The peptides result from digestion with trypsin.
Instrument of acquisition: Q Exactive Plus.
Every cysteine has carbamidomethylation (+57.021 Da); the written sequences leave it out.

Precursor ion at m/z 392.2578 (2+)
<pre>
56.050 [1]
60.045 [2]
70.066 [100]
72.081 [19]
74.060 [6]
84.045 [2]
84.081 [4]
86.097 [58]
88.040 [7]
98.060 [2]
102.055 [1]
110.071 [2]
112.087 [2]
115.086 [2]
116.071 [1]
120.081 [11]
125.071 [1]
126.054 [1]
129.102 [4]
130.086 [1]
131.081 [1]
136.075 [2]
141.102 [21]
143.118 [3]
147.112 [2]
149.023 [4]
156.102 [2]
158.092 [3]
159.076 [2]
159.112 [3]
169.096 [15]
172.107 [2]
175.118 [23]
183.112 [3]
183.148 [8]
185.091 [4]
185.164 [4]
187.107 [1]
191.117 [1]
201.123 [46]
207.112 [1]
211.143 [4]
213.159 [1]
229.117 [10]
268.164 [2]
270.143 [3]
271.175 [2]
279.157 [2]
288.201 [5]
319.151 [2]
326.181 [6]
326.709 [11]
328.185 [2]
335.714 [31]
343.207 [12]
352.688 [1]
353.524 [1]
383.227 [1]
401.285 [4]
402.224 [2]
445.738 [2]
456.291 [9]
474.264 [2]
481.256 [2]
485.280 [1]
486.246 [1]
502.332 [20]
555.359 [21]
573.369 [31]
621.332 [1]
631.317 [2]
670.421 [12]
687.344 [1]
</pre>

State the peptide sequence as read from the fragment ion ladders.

The precursor at m/z 392.2578 with charge 2+ has a neutral mass of 782.501 Da.

From the C-terminus, the y series, with water plus one proton (19.018) as its origin:
y1 175.118: +156.100 = R
y2 288.201: +113.083 = L/I
y3 401.285: +113.084 = L/I
y4 502.332: +101.047 = T
y5 573.369: +71.037 = A
y6 670.421: +97.052 = P
Gap from the last y ion to MH+: 113.09 = L/I

For the b series, read from the N-terminus and start from a proton (1.007):
b2 211.143: +210.136 = perhaps L/I + P (order unknown)
b4 383.227: +172.084 = perhaps A + T (order unknown)
Remainder from the last b ion to MH+ minus water: 382.27 = an unresolved gap

Match = LPATLLR, mass (calc.) = 782.501 Da. Telling L from I takes more than these masses.

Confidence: 99%
Ions assigned: 175.118: y1 | 288.201: y2 | 401.285: y3 | 502.332: y4 | 573.369: y5 | 670.421: y6 | 335.714: y6++ | 211.143: b2 | 383.227: b4 | 158.092: y1-NH3 | 271.175: y2-NH3 | 555.359: y5-H2O | 326.709: y6-H2O++ | 183.148: a2 | 141.102: int PA-CO | 169.096: int PA | 270.143: int PAT | 70.066: imm P | 74.060: imm T | 86.097: imm L/I | 112.087: imm R-NH3